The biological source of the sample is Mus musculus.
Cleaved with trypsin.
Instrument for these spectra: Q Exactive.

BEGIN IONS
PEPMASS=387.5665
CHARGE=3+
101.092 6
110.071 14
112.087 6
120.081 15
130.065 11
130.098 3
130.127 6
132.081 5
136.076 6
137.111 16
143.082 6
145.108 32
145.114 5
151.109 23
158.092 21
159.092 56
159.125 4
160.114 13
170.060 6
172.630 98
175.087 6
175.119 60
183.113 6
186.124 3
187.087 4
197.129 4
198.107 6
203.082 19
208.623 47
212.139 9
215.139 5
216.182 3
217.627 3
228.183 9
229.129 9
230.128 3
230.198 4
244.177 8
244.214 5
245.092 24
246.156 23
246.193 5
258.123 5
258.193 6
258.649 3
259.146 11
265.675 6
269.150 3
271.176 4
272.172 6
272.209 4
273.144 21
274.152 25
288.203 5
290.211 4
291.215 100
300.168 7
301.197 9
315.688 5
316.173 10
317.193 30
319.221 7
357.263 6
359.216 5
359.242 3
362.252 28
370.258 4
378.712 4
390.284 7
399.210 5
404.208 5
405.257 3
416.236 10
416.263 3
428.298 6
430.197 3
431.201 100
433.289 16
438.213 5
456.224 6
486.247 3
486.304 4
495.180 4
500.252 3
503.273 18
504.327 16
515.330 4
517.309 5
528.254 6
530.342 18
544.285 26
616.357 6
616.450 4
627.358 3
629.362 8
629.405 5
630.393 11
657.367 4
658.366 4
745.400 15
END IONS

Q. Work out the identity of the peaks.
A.
145.108	whole tag
291.215	y1
316.173	b2
362.252	y2
416.263	y3-NH3
431.201	b3
433.289	y3
504.327	y4
544.285	b4
657.367	b5

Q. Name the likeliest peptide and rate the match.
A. [+144.1021]-GNDIIAAAK[+144.1021] (prob. 99%)

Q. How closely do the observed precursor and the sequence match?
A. The calculated m/z comes out at 387.5674, for an error of -2.4 ppm.

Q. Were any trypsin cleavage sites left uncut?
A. Missed cleavages: none.

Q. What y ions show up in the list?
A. y1, y2, y3 and y4.